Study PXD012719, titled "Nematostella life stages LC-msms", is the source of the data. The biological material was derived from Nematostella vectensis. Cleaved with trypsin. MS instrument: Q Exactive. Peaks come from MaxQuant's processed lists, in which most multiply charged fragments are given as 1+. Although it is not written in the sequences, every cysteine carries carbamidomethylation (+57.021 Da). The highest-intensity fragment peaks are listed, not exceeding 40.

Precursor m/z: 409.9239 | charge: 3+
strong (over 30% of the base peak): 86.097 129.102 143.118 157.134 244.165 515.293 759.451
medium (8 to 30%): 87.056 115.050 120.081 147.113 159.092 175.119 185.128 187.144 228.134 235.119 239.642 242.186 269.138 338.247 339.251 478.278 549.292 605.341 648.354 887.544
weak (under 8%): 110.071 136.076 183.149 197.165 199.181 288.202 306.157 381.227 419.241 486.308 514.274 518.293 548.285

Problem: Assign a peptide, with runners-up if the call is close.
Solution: (+43.01)-ALLKPLAPHPK
How sure: 0.85

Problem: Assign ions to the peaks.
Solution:
m/z 86.10: imm L/I
m/z 87.06: a1
m/z 110.07: imm H
m/z 115.05: b1
m/z 129.10: y1-H2O
m/z 147.11: y1
m/z 157.13: int(LA-CO)
m/z 185.13: int(LA)
m/z 228.13: b2
m/z 235.12: int(PH)
m/z 239.64: y4++
m/z 242.19: int(LK)
m/z 244.17: y2
m/z 306.16: int(APH)
m/z 381.23: y3
m/z 419.24: int(LAPH)
m/z 478.28: y4
m/z 759.45: y7
m/z 887.54: y8

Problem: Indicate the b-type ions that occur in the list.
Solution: b1 and b2.

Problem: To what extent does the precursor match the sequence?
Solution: Calculated m/z: 409.9239; error: 0.0 ppm.